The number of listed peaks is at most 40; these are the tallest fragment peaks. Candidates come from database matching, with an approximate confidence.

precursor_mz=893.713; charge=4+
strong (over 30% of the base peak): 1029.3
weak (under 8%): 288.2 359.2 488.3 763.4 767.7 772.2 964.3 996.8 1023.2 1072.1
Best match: (+42.01)-SSAAEPPPPPPPESAPSK(+229.16)PAASIASGGSNSSNK(+229.16)
Assignment confidence: toss-up, 60%
Alternative assignments: none of these [toss-up, 40%]
Neutral mass: 3570.823 Da
Ions assigned:
| m/z | ion |
|---|---|
| 964.3 | y26+++ |
| 996.8 | y27+++ |
| 1029.3 | y28+++ |
| 1072.1 | y29+++ |
| 288.2 | b3+ |
| 359.2 | b4+ |
| 488.3 | b5+ |

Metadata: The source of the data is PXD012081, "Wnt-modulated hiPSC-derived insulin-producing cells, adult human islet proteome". The sample comes from Homo sapiens. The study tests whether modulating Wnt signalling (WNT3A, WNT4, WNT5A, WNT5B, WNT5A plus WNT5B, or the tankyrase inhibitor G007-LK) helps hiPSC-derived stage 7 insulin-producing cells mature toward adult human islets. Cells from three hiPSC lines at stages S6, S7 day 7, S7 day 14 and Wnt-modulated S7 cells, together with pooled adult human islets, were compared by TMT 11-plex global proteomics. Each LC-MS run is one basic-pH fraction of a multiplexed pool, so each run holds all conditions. Sample conditions: run type: fraction series; material: hiPSC-derived pancreatic endocrine cells and adult pancreatic islets (mixed in TMT pool); extract: basic pH reversed-phase peptide fraction. Cleavage enzyme: trypsin. The measurements used Orbitrap Fusion as the mass spectrometer and CID for fragmentation. Expect fragment mass errors of up to 0.5 m/z.